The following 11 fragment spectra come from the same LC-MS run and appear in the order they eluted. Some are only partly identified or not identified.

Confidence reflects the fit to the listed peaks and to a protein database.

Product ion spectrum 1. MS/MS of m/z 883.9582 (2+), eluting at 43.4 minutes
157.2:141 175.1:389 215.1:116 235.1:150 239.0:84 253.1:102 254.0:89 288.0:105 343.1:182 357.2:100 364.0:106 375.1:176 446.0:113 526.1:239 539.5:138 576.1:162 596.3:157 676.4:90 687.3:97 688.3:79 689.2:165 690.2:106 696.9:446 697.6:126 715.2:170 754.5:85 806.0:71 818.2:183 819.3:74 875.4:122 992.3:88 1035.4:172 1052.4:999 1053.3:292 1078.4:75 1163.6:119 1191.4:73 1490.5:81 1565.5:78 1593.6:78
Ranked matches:
1) MKDALRPHELSQGQ[+0.9840]R (prob. 50%)
2) MKDALRPHELSQ[+0.9840]GQR (prob. 45%)
The fragments leave the site open.
Peak assignments (first sequence): 175.1 y1 | 576.1 y5 | 689.2 y6 | 818.2 y7 | 1052.4 y9 | 696.9 y12^2 | 754.5 y13^2 | 375.1 b3 | 446.0 b4 | 715.2 b6 | 1078.4 b9 | 343.1 y3-H2O | 1035.4 y9-NH3 | 357.2 b3-H2O | 687.3 a6 | 819.3 y7 13C | 1053.3 y9 13C

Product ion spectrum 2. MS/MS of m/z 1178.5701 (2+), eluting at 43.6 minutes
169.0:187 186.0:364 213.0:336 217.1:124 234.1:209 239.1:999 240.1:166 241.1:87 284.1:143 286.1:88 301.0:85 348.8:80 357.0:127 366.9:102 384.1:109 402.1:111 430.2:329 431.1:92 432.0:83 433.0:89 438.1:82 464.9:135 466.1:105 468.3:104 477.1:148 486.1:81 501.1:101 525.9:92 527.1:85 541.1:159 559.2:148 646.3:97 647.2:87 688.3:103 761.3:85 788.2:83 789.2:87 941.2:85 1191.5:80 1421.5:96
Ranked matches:
1) GQDTVGQYSETN[+0.9840]SVTTKEPVSK (prob. 40%)
2) GQDTVGQ[+0.9840]YSETNSVTTKEPVSK (prob. 30%)
The fragments leave the site open.
Peak assignments (first sequence): 234.1 y2 | 430.2 y4 | 559.2 y5 | 788.2 y7 | 646.3 y12^2 | 186.0 b2 | 301.0 b3 | 402.1 b4 | 501.1 b5 | 217.1 y2-NH3 | 169.0 b2-NH3 | 284.1 b3-NH3 | 384.1 b4-H2O | 541.1 b6-NH3 | 431.1 y4 13C

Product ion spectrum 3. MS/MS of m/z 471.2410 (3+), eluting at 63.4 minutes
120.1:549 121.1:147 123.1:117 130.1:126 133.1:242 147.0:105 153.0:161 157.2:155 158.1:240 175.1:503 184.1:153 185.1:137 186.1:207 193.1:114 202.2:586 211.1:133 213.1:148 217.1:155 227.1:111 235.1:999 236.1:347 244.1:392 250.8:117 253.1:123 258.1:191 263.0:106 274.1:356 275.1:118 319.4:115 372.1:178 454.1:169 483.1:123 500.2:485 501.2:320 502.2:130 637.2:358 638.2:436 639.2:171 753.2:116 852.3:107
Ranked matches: unidentified

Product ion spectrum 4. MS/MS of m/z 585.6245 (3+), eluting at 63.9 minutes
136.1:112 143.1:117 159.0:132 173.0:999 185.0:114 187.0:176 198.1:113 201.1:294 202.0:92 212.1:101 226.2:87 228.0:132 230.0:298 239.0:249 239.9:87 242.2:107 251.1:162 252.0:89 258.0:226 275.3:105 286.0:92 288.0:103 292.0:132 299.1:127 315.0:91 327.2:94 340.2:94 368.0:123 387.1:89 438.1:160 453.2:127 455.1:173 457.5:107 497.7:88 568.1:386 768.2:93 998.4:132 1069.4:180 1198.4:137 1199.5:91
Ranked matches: none found

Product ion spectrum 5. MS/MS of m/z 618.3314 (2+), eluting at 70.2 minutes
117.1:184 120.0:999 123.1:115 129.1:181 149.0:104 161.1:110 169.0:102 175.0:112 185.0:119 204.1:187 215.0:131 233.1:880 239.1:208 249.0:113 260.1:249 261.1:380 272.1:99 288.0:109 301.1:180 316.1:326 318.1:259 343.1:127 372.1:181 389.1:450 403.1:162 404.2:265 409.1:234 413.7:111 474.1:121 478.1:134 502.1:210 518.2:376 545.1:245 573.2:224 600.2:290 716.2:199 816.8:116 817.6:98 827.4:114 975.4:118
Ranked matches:
1) FLMQE[+14.0157]AIANGK (prob. 90%)
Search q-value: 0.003
Order taken from the database: F1-L2, M3-E5, A6-I7, G10-K11
Peak assignments: 204.1 y2 | 318.1 y3 | 389.1 y4 | 573.2 y6 | 975.4 y9 | 261.1 b2 | 129.1 y1-H2O | 301.1 y3-NH3 | 372.1 y4-NH3 | 827.4 y8-NH3 | 233.1 a2 | 502.1 b4-H2O or y5 | 716.2 y7 or b6-H2O

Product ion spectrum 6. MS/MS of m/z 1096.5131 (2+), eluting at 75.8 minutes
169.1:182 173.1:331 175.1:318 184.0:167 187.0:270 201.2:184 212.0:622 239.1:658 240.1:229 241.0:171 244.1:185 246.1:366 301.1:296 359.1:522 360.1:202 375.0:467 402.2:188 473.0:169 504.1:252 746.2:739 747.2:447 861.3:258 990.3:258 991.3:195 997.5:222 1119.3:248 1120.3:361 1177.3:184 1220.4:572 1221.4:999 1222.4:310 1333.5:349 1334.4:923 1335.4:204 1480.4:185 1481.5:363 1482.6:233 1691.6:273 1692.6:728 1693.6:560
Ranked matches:
1) VTGQNPN[+0.9840]FLTEEDIEEEAR (prob. 40%)
2) VTGQ[+0.9840]NPNFLTEEDIEEEAR (prob. 25%)
3) VTGQN[+0.9840]PNFLTEEDIEEEAR (prob. 20%)
The fragments leave the site open.
Peak assignments (first sequence): 175.1 y1 | 246.1 y2 | 375.0 y3 | 504.1 y4 | 746.2 y6 | 861.3 y7 | 990.3 y8 | 1119.3 y9 | 1220.4 y10 | 1333.5 y11 | 1480.4 y12 | 1692.6 y14 | 201.2 b2 | 184.0 b2-NH3 | 173.1 a2 | 747.2 y6 13C | 991.3 y8 13C | 1693.6 y14 13C

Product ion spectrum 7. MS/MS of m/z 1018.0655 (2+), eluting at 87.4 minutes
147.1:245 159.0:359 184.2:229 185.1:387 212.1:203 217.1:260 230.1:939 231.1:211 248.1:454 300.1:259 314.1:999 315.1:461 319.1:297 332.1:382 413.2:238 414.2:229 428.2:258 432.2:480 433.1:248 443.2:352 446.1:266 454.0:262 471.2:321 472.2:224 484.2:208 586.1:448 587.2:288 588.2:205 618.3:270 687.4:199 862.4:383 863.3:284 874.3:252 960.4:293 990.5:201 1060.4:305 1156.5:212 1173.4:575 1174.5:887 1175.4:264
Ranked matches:
1) KTGAIN[+0.9840]TTTAVNPFSVLATK (prob. 90%)
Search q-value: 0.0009
Order taken from the database: K1-T2, G3-I5, T8-A10, V11-N12, P13-F14, S15-V16
Peak assignments: 147.1 y1 | 248.1 y2 | 319.1 y3 | 432.2 y4 | 618.3 y6 | 862.4 y8 | 230.1 b2 | 471.2 b5 | 586.1 b6 | 687.4 b7 | 960.4 b10 | 1173.4 b12 | 212.1 b2-H2O | 454.0 b5-NH3 | 1156.5 b12-NH3 | 443.2 a5

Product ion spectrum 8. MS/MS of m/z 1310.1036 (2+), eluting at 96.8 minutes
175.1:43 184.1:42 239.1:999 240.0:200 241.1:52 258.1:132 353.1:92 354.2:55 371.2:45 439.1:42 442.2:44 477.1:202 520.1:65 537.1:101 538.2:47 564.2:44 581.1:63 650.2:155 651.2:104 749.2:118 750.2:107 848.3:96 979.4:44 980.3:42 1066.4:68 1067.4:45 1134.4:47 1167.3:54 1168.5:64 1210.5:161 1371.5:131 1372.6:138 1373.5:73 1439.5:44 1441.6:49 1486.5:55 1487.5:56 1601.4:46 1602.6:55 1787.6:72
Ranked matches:
1) QEIIDSM[+15.9949]GENN[+0.9840]GFTSMVVLC[+57.0215]TTR (prob. 85%)
2) QEIIDSM[+15.9949]GEN[+0.9840]NGFTSMVVLC[+57.0215]TTR (prob. 10%)
The fragments leave the site open.
Order taken from the database: Q1-E2, I4-N10, G12-F13, C20-T22
Peak assignments (first sequence): 175.1 y1 | 537.1 y4 | 650.2 y5 | 749.2 y6 | 848.3 y7 | 979.4 y8 | 1066.4 y9 | 1167.3 y10 | 1371.5 y12 | 1486.5 y13 | 258.1 b2 | 371.2 b3 | 520.1 y4-NH3 | 353.1 b3-H2O | 581.1 b5-H2O | 538.2 y4 13C | 1067.4 y9 13C | 1372.6 y12 13C | 1487.5 y13 13C

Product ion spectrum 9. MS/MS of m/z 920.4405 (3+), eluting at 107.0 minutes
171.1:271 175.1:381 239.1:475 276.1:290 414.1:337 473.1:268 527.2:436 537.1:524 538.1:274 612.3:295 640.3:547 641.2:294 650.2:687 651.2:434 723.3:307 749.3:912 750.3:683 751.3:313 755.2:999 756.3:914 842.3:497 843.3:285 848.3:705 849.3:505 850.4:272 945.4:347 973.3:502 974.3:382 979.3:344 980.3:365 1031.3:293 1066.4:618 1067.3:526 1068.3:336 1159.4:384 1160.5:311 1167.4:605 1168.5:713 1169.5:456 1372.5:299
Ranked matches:
1) RQEIIDSMGENN[+0.9840]GFTSMVVLC[+57.0215]TTR (prob. 70%)
2) RQEIIDSMGEN[+0.9840]NGFTSMVVLC[+57.0215]TTR (prob. 10%)
The fragments leave the site open.
Peak assignments (first sequence): 175.1 y1 | 276.1 y2 | 537.1 y4 | 650.2 y5 | 749.3 y6 | 848.3 y7 | 979.3 y8 | 1066.4 y9 | 1167.4 y10 | 414.1 b3 | 527.2 b4 | 640.3 b5 | 755.2 b6 | 842.3 b7 | 973.3 b8 | 1159.4 b10 | 723.3 b13^2 | 612.3 a5 | 641.2 b5 13C | 843.3 b7 13C | 974.3 b8 13C | 1067.3 y9 13C | 1160.5 b10 13C

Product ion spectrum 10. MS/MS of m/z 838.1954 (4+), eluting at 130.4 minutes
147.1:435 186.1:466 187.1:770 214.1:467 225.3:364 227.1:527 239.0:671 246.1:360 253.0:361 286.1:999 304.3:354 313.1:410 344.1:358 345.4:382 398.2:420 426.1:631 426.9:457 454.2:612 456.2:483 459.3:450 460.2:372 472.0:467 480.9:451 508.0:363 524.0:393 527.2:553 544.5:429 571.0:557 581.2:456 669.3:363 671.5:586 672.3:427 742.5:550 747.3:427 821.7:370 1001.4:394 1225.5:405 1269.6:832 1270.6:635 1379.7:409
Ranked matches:
1) ADVAN[+0.9840]VVGFIDDQQFGEFKPAVGTTALVNVVK (prob. 70%)
2) ADVANVVGFIDDQ[+0.9840]QFGEFKPAVGTTALVNVVK (prob. 5%)
3) ADVANVVGFIDDQQ[+0.9840]FGEFKPAVGTTALVNVVK (prob. 5%)
The fragments leave the site open.
Peak assignments (first sequence): 147.1 y1 | 246.1 y2 | 345.4 y3 | 459.3 y4 | 671.5 y6 | 742.5 y7 | 1001.4 y10 | 669.3 y19^3 | 187.1 b2 | 286.1 b3 | 472.0 b5 | 454.2 b5-H2O

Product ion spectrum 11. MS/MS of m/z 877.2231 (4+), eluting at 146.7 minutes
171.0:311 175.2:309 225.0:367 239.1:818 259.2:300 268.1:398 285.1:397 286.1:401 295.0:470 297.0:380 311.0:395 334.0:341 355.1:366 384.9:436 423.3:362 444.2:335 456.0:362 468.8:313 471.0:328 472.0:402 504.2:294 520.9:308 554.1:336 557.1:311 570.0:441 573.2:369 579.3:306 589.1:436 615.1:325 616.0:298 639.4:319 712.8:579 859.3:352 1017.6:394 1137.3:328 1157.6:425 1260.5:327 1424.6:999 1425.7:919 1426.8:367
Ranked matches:
1) ADVANVVGFIDDQQFGEFKPAVGTTALVNVVKR picked at isotope +1 (prob. 70%)
2) ADVANVVGFIDDQ[+0.9840]QFGEFKPAVGTTALVNVVKR (prob. 5%)
3) ADVANVVGFIDDQQ[+0.9840]FGEFKPAVGTTALVNVVKR (prob. 5%)
Peak assignments (first sequence): 175.2 y1 | 615.1 y5 | 1157.6 y11 | 579.3 y11^2 | 1424.6 y14 | 712.8 y14^2 | 1017.6 y19^2 | 1260.5 y23^2 | 286.1 b3 | 471.0 b5 | 570.0 b6 | 285.1 y2-H2O | 1425.7 y14 13C

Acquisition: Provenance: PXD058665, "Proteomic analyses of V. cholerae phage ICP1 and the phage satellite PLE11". Species in the dataset: Vibrio cholerae O1 biovar El Tor str. N16961 and Vibrio phage ICP1_2006_E. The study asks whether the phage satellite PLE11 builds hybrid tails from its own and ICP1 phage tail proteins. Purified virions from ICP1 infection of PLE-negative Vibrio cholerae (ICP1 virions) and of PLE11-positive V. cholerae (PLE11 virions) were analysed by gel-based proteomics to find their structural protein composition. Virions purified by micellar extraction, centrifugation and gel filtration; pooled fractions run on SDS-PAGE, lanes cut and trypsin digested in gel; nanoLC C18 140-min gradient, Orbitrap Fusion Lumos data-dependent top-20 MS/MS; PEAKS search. Experimental condition: strain: ICP1_2006_Dha_E deltaCRISPR deltacas2-3; material: purified ICP1 virions; genotype: PLE-negative host; treatment: infection with ICP1_2006_Dha_E deltaCRISPR deltacas2-3 at MOI 2.5. Proteolysis: trypsin. Mass spectrometer Orbitrap Fusion Lumos, fragmentation HCD. MS2 resolution: low (0.5 m/z tolerance).